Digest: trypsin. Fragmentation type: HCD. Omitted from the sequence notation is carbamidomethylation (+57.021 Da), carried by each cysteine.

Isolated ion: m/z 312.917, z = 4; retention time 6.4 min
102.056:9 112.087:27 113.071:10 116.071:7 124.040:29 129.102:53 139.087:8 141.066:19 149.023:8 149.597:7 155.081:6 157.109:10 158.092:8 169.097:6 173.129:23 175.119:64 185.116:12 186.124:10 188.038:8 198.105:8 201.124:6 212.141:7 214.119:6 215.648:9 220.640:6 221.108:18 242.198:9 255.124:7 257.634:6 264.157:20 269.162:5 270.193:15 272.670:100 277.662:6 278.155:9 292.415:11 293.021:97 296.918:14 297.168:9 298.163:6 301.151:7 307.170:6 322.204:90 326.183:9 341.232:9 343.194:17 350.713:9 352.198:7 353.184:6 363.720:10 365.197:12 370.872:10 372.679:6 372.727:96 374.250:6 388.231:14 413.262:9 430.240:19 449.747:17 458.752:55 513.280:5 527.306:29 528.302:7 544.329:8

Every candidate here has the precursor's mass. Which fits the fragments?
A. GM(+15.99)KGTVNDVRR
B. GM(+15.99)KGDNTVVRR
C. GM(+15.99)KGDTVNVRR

Choice C (GM(+15.99)KGDTVNVRR). The counts of b and y ions that match are 4 for A, 5 for B and 8 for C.

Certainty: near certain
Ions assigned: 112.087 imm. R-NH3 | 141.066 b2-CH4SO | 157.109 y1-H2O | 158.092 y1-NH3 | 173.129 int(TV-CO) | 175.119 y1 | 186.124 int(KG) | 201.124 int(TV) | 214.119 int(VN) | 215.648 y3 2+ | 264.157 y4-NH3 2+ | 269.162 b3-CH4SO | 272.670 y4 2+ | 296.918 parent-CH4SO 4+ | 297.168 parent-CH4SO 4+ iso1 | 301.151 int(KGD) | 322.204 y5 2+ | 326.183 b4-CH4SO | 363.720 y6-H2O 2+ | 372.727 y6 2+ | 413.262 y3-NH3 | 430.240 y7 2+ | 449.747 y8-H2O 2+ | 458.752 y8 2+ | 527.306 y4-NH3 | 544.329 y4